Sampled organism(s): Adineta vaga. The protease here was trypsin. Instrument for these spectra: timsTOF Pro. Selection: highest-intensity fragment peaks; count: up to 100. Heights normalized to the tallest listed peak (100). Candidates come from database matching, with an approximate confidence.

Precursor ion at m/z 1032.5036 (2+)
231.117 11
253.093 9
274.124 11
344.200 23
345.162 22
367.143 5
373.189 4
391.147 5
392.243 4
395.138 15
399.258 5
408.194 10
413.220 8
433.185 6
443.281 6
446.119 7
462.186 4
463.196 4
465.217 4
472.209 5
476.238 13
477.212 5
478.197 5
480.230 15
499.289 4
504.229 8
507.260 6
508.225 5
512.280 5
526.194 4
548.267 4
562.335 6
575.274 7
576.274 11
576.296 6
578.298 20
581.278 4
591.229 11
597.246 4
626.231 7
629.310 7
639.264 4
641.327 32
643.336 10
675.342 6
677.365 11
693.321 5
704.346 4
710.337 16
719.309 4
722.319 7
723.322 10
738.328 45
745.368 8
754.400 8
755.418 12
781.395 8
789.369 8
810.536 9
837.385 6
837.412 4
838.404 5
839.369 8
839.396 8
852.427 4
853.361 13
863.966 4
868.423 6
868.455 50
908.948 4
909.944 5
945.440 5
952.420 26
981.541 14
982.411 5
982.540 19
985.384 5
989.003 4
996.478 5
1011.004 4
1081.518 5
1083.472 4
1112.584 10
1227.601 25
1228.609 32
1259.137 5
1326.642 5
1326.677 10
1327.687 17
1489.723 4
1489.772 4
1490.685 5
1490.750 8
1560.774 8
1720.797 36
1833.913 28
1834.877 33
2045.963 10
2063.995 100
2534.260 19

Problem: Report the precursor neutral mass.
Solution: Evaluating 2 × (m/z − 1.00728) gives 2062.993 Da.

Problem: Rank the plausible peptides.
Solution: MVLC(+57.02)AYVDMLNLEDHIK [0.99]

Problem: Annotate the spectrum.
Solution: parent at 2063.995 | y7 at 868.455 | b6 at 738.328 | y14 at 1720.797 | y10 M+1 at 1228.609 | y5 at 641.327 | y15 at 1833.913 | b8 at 952.420 | y10 at 1227.601 | b3 at 344.200 | internal LC(+57.02)A at 345.162 | a6 at 710.337 | internal C(+57.02)AY at 395.138 | y8 at 981.541 | a4 at 476.238 | b2 at 231.117 | y11 at 1326.677 | y9 at 1112.584 | b4 at 504.229 | y13 at 1560.774 | y12++ at 745.368 | y6 at 754.400 | b5 at 575.274 | internal LC(+57.02)AY at 508.225 | y4 at 512.280 | internal VLC(+57.02) at 373.189 | y15-NH3++ at 908.948 | b9 at 1083.472 | b7 at 837.412 | y12 at 1489.723

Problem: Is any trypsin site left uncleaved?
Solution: Missed sites: 0.

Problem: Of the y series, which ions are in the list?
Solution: y4, y5, y6, y7, y8, y9, y10, y11, y12, y13, y14 and y15.

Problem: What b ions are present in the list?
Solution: b2, b3, b4, b5, b6, b7, b8 and b9.

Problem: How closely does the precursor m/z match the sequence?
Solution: That is an error of +1.8 ppm, since the calculated m/z is 1032.5018.